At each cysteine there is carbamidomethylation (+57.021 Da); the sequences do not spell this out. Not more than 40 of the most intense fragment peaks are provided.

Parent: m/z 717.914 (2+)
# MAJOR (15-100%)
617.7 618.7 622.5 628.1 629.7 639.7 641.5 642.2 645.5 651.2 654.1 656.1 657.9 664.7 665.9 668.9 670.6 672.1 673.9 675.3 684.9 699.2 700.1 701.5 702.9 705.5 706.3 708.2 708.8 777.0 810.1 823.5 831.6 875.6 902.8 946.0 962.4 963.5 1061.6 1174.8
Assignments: 675.3: y7, 708.8: precursor-H2O^2, 875.6: y9, 962.4: y10, 963.5: y10 isotope, 1061.6: y11, 1174.8: y12
Best candidate: FILVSSIGVGDSIK
Confidence: 90%
PTMs: none
Matched intensity: 21%
Protein match: NAD(P)-binding domain-containing protein (KP509_10G087800, A0A8T2U710)
Location: 186-199
Protein's organism: Ceratopteris richardii

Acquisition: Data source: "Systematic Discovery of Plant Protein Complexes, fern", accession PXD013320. Source organism: Ceratopteris richardii. The sample: run type: fraction series; material: frond extract; extract: native extract, size exclusion chromatography. Digested with trypsin. Acquisition was done on Orbitrap Fusion. Low-resolution MS/MS; allow 0.5 m/z on fragment masses.